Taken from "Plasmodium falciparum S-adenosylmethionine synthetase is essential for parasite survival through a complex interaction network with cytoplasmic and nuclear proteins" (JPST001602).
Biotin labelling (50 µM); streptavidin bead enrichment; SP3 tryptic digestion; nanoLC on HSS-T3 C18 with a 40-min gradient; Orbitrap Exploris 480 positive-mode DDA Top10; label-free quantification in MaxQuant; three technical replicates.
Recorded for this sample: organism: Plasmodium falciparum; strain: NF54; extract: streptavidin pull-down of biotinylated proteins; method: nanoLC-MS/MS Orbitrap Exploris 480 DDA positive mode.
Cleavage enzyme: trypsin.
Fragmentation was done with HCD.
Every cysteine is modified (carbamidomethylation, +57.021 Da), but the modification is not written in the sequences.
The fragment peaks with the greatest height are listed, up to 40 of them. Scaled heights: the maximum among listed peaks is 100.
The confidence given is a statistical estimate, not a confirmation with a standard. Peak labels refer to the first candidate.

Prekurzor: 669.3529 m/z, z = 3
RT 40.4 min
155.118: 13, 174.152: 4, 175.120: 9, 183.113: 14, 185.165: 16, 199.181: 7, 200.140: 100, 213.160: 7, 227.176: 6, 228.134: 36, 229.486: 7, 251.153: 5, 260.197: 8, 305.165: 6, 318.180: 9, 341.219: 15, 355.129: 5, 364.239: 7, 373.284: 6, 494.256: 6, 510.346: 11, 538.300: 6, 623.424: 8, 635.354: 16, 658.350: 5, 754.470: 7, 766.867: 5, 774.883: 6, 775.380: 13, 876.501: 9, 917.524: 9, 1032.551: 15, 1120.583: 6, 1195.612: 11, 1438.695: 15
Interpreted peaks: internal-LV-CO 185.165; internal-IL-CO 199.181; a2+ 200.140; internal-LV 213.160; internal-IL 227.176; b2+ 228.134; y2+ 260.197; b3+ 341.219; y3+ 373.284; y4+ 510.346; y5+ 623.424; y6+ 754.470; y12-H2O++ 774.883; y12-NH3++ 775.380; y7+ 917.524; y8+ 1032.551; y9+ 1195.612; y11+ 1438.695
Possible sequences: {"NILVQNEYDYMLHLIK": 0.99}
Molecular formula: C92H144N22O26S; Calculated monoisotopic mass: 2005.0343 Da; Error: +1.3 ppm; Matched intensity: 69%; Backbone bonds with an ion: 11 of 15; Measured neutral mass: 2005.037 Da; Stretches of unproven order: N1-I2, V4-Q5, N6-E7, I15-K16